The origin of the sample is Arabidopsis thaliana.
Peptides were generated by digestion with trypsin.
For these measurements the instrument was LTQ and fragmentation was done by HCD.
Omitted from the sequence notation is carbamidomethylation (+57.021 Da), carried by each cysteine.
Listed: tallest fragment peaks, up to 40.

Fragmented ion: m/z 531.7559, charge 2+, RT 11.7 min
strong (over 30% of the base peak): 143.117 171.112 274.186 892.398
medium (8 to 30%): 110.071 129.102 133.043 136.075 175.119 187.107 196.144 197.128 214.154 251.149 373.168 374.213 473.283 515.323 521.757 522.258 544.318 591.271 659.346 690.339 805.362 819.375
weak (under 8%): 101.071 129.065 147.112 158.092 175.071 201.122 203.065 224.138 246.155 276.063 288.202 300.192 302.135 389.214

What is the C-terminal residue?
That is arginine (R).

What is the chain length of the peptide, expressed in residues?
The peptide has 10 residues.

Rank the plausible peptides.
AVSDVSDDVR
How sure: 99%

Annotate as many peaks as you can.
143.117 (a2), 158.092 (y1-NH3), 171.112 (b2), 175.071 (SD-CO internal), 175.119 (y1), 187.107 (VS internal), 203.065 (SD internal), 274.186 (y2), 302.135 (VSD internal), 373.168 (b4), 389.214 (y3), 591.271 (y5), 690.339 (y6), 805.362 (y7), 892.398 (y8)

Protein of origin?
26S proteasome non-ATPase regulatory subunit 1 homolog A (RPN2A, O48844), residues 616 to 625 (other genes whose proteins hold it: 5).

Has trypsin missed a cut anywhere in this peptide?
None present.